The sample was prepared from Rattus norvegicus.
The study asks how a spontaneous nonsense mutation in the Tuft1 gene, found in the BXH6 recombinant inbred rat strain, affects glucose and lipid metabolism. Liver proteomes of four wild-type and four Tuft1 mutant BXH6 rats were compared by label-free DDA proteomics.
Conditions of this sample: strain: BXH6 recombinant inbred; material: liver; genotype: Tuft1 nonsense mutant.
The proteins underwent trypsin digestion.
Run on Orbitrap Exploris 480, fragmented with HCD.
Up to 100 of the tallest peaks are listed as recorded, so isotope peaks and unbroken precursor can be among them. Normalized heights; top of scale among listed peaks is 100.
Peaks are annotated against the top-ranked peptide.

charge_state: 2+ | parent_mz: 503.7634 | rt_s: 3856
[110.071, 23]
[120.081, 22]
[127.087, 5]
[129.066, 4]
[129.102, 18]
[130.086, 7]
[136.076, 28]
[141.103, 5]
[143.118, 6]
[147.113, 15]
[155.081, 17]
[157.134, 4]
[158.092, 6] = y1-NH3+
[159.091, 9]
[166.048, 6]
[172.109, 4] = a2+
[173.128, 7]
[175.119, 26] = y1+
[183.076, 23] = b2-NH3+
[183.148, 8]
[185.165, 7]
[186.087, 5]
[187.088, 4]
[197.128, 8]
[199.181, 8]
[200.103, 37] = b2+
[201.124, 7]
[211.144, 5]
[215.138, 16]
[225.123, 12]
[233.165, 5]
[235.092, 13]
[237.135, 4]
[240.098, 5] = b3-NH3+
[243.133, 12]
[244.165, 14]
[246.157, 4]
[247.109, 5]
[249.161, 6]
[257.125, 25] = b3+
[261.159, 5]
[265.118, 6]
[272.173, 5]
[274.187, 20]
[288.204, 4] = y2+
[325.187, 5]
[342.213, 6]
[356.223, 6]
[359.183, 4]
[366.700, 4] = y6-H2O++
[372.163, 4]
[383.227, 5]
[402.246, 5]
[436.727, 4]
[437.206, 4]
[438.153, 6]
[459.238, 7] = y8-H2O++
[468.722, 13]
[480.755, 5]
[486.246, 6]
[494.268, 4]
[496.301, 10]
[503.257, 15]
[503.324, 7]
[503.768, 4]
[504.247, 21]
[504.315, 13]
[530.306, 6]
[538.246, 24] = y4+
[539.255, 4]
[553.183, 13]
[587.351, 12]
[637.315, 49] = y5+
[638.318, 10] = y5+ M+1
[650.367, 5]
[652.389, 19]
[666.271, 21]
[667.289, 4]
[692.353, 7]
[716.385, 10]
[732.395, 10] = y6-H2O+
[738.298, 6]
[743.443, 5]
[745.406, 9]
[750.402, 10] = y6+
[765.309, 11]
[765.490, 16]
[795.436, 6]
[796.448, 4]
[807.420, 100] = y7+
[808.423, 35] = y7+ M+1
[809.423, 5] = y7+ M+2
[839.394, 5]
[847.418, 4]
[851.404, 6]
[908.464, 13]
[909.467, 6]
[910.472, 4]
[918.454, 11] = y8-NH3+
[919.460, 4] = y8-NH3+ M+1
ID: AQGIVTC(mmts)LR (confident)
Chemical formula: C41H75N13O12S2; Error: +2.3 ppm; Backbone bonds with an ion: 6 of 8; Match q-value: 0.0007; Taxon: Rattus norvegicus; Observed mass: 1005.512 Da